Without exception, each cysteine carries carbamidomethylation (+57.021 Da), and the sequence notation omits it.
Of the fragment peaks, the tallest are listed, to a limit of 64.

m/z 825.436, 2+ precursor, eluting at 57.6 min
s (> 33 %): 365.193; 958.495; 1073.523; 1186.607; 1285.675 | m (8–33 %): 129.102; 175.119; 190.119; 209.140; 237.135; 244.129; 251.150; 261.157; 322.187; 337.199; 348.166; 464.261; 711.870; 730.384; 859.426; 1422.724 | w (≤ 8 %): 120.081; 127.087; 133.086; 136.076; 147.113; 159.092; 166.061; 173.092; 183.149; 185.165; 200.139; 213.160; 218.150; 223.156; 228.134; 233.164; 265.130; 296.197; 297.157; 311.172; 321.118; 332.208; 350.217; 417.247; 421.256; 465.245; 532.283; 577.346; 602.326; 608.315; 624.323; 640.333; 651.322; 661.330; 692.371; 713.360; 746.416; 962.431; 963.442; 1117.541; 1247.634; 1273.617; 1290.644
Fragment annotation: 175.119 -> y1 | 185.165 -> internal VL-28 | 200.139 -> a2 | 209.140 -> internal HV-28 | 213.160 -> internal VL | 223.156 -> internal IH-28 | 228.134 -> b2 | 237.135 -> internal HV | 251.150 -> internal IH | 337.199 -> a3 | 350.217 -> internal IHV | 365.193 -> b3 | 417.247 -> y3 | 464.261 -> b4 | 465.245 -> internal HVLD | 577.346 -> b5 | 602.326 -> y5 | 608.315 -> b11-18^2 | 692.371 -> b6 | 711.870 -> y12^2 | 713.360 -> y6-17 | 730.384 -> y6 | 859.426 -> y7 | 958.495 -> y8 | 1073.523 -> y9 | 1186.607 -> y10 | 1285.675 -> y11 | 1422.724 -> y12
First choice: [+43.0058]-AIHVLDVEQGQLER, 99%
Modified residues: carbamylation on the N-terminus
Molecular formula: C70H116N22O24

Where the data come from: Sample origin: Homo sapiens. Recorded for this sample: clinical group: histologically normal; time: adult; material: CD4+ T cells; extract: basic reversed-phase peptide fractionation; method: basic reversed-phase fractionation, LTQ Orbitrap Elite; fraction: 02. The sample was digested using trypsin. MS2 fragmentation method: HCD.